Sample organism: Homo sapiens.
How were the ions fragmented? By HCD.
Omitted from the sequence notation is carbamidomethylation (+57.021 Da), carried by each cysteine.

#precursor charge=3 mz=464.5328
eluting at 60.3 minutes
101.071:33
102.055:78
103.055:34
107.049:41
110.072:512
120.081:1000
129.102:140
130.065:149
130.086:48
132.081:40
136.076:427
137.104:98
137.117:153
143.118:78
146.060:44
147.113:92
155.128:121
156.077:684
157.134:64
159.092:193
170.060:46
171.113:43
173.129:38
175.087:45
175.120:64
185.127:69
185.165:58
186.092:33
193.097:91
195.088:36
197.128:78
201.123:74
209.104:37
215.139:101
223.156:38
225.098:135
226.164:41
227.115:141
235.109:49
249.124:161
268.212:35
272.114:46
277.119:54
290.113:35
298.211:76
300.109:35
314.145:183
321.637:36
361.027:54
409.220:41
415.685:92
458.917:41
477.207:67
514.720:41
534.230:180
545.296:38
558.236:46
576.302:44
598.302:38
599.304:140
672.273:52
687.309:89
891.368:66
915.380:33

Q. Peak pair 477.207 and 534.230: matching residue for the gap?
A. It works out to 57.023, which fits glycine (G) (residue mass 57.021).

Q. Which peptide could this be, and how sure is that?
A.
* FESHGGGWGYSAH, probability 0.99

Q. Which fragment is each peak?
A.
102.06: imm E
110.07: imm H
120.08: imm F
136.08: imm Y
156.08: y1
159.09: imm W
195.09: int. HG
209.10: y2-H2O
225.10: int. SH
227.12: y2
249.12: a2
277.12: b2
314.15: y3
477.21: y4
514.72: y10++
534.23: y5
558.24: b5
672.27: b7
891.37: y9
915.38: b9

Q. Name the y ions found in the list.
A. y1, y2, y3, y4, y5, y9 and y10.

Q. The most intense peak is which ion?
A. The m/z 120.081 peak is imm F, meaning the immonium ion of phenylalanine.